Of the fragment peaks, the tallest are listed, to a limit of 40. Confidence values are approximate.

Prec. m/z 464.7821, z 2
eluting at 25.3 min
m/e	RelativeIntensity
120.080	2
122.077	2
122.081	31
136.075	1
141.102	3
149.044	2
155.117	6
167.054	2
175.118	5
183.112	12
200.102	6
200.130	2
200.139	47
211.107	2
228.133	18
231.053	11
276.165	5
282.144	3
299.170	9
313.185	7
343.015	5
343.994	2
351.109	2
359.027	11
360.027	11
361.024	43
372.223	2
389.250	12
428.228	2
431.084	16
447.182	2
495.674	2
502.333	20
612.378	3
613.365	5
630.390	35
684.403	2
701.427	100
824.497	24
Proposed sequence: NLAQIITR
Match probability: 0.99
Elemental formula: C40H73N13O12 | Precursor mass error: -0.6 ppm | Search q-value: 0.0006 | From protein: Uncharacterized protein (SS50377_15511, V6LUM9) | Residues: 232-239 | Taxon: Spironucleus salmonicida | Residues the ladder does not order: N1-L2
Ion assignments: 701.427 = y6+, 200.139 = a2+, 630.390 = y5+, 502.333 = y4+, 228.133 = b2+, 389.250 = y3+, 299.170 = b3+, 313.185 = int(LAQ), 200.102 = int(AQ), 613.365 = y5-NH3+, 175.118 = y1+, 276.165 = y2+, 612.378 = y5-H2O+, 282.144 = b3-NH3+, 372.223 = y3-NH3+, 211.107 = b2-NH3+, 684.403 = y6-NH3+

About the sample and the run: The material is from Spironucleus salmonicida. Conditions of this sample: extract: native anti-HA co-immunoprecipitation eluate. Digestion was done with trypsin. Recorded on Orbitrap Fusion Lumos.